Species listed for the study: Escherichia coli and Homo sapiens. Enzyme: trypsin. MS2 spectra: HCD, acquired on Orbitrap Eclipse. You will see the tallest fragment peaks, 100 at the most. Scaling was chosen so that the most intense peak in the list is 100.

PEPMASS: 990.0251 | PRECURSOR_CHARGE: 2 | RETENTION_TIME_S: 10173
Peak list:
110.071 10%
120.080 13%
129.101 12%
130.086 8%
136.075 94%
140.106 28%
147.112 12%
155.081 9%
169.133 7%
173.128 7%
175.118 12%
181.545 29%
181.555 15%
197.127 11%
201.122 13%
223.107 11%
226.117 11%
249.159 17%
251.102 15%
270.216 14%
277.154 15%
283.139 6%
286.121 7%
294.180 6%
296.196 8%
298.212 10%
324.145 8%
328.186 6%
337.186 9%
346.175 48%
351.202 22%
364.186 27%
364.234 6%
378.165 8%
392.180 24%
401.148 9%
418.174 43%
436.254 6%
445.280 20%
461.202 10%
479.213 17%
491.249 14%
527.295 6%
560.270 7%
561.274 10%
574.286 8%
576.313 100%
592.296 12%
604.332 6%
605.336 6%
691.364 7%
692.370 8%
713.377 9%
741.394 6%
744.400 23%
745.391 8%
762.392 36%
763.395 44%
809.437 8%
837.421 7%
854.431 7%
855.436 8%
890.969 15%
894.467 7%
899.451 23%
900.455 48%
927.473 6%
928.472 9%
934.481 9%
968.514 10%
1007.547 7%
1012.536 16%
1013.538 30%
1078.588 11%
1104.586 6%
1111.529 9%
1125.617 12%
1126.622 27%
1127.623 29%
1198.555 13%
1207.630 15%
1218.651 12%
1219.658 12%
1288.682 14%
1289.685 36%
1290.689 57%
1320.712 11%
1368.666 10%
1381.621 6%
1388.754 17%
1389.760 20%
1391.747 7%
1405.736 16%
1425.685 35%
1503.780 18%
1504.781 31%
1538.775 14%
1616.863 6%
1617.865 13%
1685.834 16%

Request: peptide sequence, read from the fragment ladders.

Taking the precursor at m/z 990.0251 with its charge of 2+, we get a neutral mass of 1978.036 Da.

y series, read from the C-terminus, starting from water plus a proton (19.018):
y1 147.112: +128.094 = K
y2 294.180: +147.068 = F
y3 351.202: +57.022 = G
y5 576.313: +225.111 = a gap, perhaps P + Q
y6 762.392: +186.079 = W
y7 899.451: +137.059 = H
y8 1012.536: +113.085 = L/I
y9 1125.617: +113.081 = L/I
y10 1288.682: +163.065 = Y
Between the last y ion and the whole peptide (MH+): 690.36 = unidentified residues

b series (read from the N-terminus; start 1.007, a proton):
b2 201.122: +200.115 = a gap, perhaps L/I + S, or T + V
b3 364.186: +163.064 = Y
b5 592.296: +228.110 = a gap, perhaps D + L/I, or E + V, or M + P
b6 691.364: +99.068 = V
b7 854.431: +163.067 = Y

Sequence with mass gaps: [200.115 Da]Y[228.110 Da]VYLLHW[225.111 Da]GFK. Each L may be isoleucine.

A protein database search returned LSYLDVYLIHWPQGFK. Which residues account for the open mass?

LS weighs 200.116, for the gap of 200.115.
LD weighs 228.111, for the gap of 228.110.
PQ weighs 225.111, for the gap of 225.111.
Its calculated mass is 1978.035 Da, and the precursor gives 1978.036.

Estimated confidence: 0.98
Assigned peaks: 576.31 is y5+, 136.08 is Imm-Y, 346.18 is b3-H2O+, 762.39 is y6+, 364.19 is b3+, 392.18 is internal YLD, 899.45 is y7+, 351.20 is y3+, 479.21 is internal SYLD, 1012.54 is y8+, 277.15 is y2-NH3+, 491.25 is internal YLDV, 1288.68 is y10+, 201.12 is b2+, 120.08 is Imm-F, 147.11 is y1+, 592.30 is b5+, 1125.62 is y9+, 129.10 is y1-H2O+, 110.07 is Imm-H, 378.17 is internal DVY, 130.09 is y1-NH3+, 574.29 is b5-H2O+, 173.13 is a2+, 691.36 is b6+, 854.43 is b7+, 294.18 is y2+, 364.23 is internal LIH, 527.30 is internal YLIH, 328.19 is internal LDV, 283.14 is internal PQG